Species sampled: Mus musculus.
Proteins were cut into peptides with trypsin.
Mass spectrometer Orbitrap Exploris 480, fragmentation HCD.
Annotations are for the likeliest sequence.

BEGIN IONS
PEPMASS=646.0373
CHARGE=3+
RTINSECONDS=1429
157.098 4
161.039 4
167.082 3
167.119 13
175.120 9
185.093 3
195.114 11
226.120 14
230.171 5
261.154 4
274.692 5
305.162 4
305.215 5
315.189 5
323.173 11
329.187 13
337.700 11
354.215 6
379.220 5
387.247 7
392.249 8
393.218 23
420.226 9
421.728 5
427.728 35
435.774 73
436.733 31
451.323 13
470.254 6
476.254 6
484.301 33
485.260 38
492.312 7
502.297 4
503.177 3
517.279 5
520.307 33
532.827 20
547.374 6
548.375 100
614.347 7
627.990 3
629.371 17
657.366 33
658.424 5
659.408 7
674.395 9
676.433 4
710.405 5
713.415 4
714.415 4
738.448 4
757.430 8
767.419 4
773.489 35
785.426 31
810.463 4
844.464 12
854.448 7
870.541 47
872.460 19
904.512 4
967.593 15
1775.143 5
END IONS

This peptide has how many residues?
12 residues long.

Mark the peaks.
y1 at 451.323 | y2 at 548.375 | y2^2 at 274.692 | y3 at 676.433 | y4 at 773.489 | y4^2 at 387.247 | y5 at 870.541 | y5^2 at 435.774 | y6 at 967.593 | y6^2 at 484.301 | y7^2 at 532.827 | b1 at 392.249 | b2 at 520.307 | b3 at 657.366 | b3^2 at 329.187 | b4 at 785.426 | b4^2 at 393.218 | b5 at 872.460 | b5^2 at 436.733 | b6^2 at 485.260 | y3-H2O at 658.424 | y3-NH3 at 659.408 | b2-H2O at 502.297 | b4-H2O at 767.419 | b5-H2O at 854.448 | b5-H2O^2 at 427.728 | b6-H2O^2 at 476.254 | a2 at 492.312 | a3 at 629.371 | a4 at 757.430 | a5 at 844.464 | SP-CO internal at 157.098 | SP-H2O internal at 167.082 | PP-CO internal at 167.119 | SP internal at 185.093 | PP internal at 195.114 | PQ internal at 226.120 | PPQ internal at 323.173 | PPPQ internal at 420.226 | PPPPQ internal at 517.279 | cleaved tag at 305.215

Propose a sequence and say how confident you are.
[TMTpro]-SQHQSPPPPQPK[TMTpro]
Confidence: 99%
Other candidates: none close

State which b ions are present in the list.
b1, b2, b3, b4, b5 and b6.